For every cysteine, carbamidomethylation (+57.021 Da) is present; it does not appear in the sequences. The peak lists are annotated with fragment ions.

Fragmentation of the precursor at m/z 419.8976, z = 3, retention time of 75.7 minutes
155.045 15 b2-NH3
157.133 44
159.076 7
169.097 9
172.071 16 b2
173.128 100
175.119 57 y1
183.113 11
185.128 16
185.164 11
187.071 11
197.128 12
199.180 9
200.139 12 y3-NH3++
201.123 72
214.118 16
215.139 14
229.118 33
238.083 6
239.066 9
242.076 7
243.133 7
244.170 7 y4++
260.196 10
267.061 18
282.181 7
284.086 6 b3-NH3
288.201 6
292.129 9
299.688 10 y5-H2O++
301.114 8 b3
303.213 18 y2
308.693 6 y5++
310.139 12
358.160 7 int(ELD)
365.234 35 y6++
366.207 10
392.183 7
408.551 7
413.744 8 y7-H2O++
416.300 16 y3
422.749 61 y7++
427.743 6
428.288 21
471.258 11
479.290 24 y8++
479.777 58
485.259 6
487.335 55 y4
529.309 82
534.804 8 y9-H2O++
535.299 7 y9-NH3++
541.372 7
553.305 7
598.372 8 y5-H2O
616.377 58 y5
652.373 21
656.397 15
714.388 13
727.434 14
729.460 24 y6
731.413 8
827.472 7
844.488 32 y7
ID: NGELDLEALKR, 0.99
Mods: none
Chemical formula: C53H92N16O19
Monoisotopic mass: 1256.6725 Da
Mass error: -1.2 ppm
Backbone bonds with an ion: 9 of 10
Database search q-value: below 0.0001
Protein's organism: Ruegeria pomeroyi
Order not fixed by the main ion series: N1-G2

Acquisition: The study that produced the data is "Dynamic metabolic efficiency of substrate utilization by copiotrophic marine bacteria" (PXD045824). Species in the dataset: Alteromonas macleodii and Ruegeria pomeroyi DSS-3. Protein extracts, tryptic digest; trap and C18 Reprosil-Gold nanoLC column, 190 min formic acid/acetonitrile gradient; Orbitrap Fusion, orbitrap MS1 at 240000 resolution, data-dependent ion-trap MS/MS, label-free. Recorded for this sample: strain: DSS-3; material: cells; medium: acetate. Digested with trypsin. For these measurements the instrument was Orbitrap Fusion.